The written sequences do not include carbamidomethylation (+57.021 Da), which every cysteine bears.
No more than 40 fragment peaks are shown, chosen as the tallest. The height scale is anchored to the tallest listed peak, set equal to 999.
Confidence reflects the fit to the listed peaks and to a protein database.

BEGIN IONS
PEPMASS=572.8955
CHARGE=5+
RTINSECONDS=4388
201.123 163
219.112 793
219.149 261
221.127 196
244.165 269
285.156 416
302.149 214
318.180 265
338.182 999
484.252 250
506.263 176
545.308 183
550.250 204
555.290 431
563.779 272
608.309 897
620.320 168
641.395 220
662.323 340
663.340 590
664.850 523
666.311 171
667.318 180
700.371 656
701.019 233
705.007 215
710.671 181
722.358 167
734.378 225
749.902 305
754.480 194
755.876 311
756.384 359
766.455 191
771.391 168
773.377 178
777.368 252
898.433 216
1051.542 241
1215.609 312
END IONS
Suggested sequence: NAVFTQVYEGLKPSDKYEKPLDYR (prob. 0.60)
Marked peaks: 285.156 b3 | 318.180 int(AVF) | 338.182 y2 | 663.340 y5 | 701.019 y17^3 | 755.876 y12^2 | 756.384 y12^2+i

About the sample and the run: The origin of the sample is Homo sapiens. Digestion enzyme: trypsin. Tandem mass spectra were obtained by HCD.